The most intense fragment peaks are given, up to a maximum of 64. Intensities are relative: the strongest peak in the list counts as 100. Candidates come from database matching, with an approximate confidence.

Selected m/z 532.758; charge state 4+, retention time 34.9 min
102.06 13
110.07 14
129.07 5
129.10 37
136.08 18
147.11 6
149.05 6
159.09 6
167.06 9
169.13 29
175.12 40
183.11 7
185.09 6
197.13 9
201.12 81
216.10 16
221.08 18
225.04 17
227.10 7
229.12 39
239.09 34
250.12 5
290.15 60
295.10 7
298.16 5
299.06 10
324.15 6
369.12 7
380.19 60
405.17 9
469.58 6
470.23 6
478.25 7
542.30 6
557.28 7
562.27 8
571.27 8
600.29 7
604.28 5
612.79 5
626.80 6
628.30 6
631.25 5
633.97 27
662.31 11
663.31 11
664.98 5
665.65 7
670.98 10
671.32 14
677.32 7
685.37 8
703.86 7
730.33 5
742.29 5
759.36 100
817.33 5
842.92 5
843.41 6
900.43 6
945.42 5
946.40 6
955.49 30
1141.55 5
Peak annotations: 175.12: y1 +R, 290.15: y2 +D, 405.17: y3 +D, 662.31: y5 +EK, 759.36: y6 +P, 380.19: y6^2+, 955.49: y8 +PV, 478.25: y8^2+, 542.30: y9^2+ +K, 703.86: y11^2+ +HW, 469.58: y11^3+, 842.92: y13^2+ +YD, 562.27: y13^3+, 600.29: y14^3+ +N, 633.97: y15^3+ +T, 229.12: b2 +VE, 626.80: b10-H2O^2+, 201.12: a2, 169.13: int. PV-CO, 197.13: int. PV, 216.10: int. TN, 227.10: int. PE, 324.15: int. HW, 102.06: imm(E), 110.07: imm(H), 136.08: imm(Y), 159.09: imm(W), 843.41: y13^2+ M+1
Possible identities:
  VETNYDHWKPVPEKDDR | 99%
Modifications: none
Elemental formula: C94H138N26O31
Intensity explained: 66%
Bonds covered: 11 of 16
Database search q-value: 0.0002
Protein's organism: Felis catus
Measured neutral mass: 2127.003 Da
Order taken from the database: V1-E2, Y5-D6, H7-W8, P10-V11, E13-K14

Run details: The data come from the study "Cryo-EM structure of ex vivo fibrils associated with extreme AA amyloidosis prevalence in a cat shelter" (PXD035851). The sample derives from Felis catus. Conditions of this sample: strain: domestic short hair; material: kidney; health: AA amyloidosis with renal failure; setting: animal shelter. The protease used was trypsin. Instrument: Q Exactive (fragmentation by HCD).